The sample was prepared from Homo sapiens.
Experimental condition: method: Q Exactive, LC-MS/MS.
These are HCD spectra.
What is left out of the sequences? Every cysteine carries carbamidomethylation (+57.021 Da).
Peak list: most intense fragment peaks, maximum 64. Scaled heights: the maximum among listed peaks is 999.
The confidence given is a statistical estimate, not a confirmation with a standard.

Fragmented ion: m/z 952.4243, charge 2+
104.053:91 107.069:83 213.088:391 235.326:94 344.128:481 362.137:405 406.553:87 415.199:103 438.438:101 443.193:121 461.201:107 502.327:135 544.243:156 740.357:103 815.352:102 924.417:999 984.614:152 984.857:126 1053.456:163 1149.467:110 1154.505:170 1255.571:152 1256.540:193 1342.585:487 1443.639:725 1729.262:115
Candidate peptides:
- ETMVTSTTEPSRCEYL (0.90)
Mass error: +0.1 ppm
Explained intensity: 75%
Backbone bonds with an ion: 7 of 15
Source protein: Glucosidase 2 subunit beta (PRKCSH, P14314)
Measured neutral mass: 1902.834 Da
Residues whose order the peaks leave open: E1-M3, P10-L16
Fragment annotation: imm M = 104.053 | b2-H2O = 213.088 | b3-H2O = 344.128 | b3 = 362.137 | b4-H2O = 443.193 | b4 = 461.201 | b5-H2O = 544.243 | y7 = 924.417 | y8 = 1053.456 | y9 = 1154.505 | y10 = 1255.571 | y11 = 1342.585 | y12 = 1443.639